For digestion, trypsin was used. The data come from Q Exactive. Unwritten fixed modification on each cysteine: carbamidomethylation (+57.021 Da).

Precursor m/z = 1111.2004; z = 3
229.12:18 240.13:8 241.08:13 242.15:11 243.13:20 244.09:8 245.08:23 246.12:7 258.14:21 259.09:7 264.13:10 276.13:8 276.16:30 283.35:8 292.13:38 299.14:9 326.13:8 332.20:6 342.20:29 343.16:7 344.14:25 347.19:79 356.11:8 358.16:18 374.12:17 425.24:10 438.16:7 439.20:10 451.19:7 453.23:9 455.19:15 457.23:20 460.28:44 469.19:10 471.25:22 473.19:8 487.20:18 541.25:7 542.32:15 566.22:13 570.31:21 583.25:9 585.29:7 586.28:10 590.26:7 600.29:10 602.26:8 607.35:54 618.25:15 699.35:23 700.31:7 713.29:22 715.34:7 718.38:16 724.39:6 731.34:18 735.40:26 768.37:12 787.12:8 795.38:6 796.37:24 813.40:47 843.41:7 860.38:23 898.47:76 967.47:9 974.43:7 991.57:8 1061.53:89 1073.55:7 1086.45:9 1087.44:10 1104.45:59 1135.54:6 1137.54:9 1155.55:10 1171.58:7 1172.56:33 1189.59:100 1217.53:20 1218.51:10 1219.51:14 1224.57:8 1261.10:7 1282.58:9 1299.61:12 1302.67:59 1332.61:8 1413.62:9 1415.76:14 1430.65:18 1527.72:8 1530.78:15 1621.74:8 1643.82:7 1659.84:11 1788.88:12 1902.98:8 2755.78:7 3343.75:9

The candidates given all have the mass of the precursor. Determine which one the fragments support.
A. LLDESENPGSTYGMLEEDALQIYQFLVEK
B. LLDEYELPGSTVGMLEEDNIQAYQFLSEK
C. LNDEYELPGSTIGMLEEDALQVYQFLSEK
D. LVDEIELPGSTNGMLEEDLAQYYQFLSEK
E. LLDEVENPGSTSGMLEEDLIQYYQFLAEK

E.

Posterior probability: 99%
Fragment annotation:
- LD internal, 229.12
- EE-H2O internal, 241.08
- IQ internal, 242.15
- LE internal, 243.13
- EN internal, 244.09
- DE internal, 245.08
- y2-H2O, 258.14
- EE internal, 259.09
- QY-CO internal, 264.13
- QF internal, 276.13
- y2, 276.16
- QY internal, 292.13
- DEV-H2O internal, 326.13
- FLA internal, 332.20
- b3, 342.20
- VEN internal, 343.16
- DEV internal, 344.14
- y3, 347.19
- EED-H2O internal, 356.11
- LDE internal, 358.16
- EED internal, 374.12
- YQF internal, 439.20
- b4-H2O, 453.23
- QYY internal, 455.19
- LDEV internal, 457.23
- y4, 460.28
- b4, 471.25
- DEVE internal, 473.19
- LEED internal, 487.20
- a5, 542.32
- b5, 570.31
- QYYQ internal, 583.25
- YYQF internal, 602.26
- y5, 607.35
- b6, 699.35
- y6-NH3, 718.38
- y6, 735.40
- b7-NH3, 796.37
- b7, 813.40
- y7, 898.47
- b9, 967.47
- y8, 1061.53
- b11-H2O, 1137.54
- b11, 1155.55
- y9-H2O, 1171.58
- y9-NH3, 1172.56
- y9, 1189.59
- b12-H2O, 1224.57
- b13-NH3, 1282.58
- b13, 1299.61
- y10, 1302.67
- b14-NH3, 1413.62
- y11, 1415.76
- b14, 1430.65
- y12, 1530.78
- y13, 1659.84
- y14, 1788.88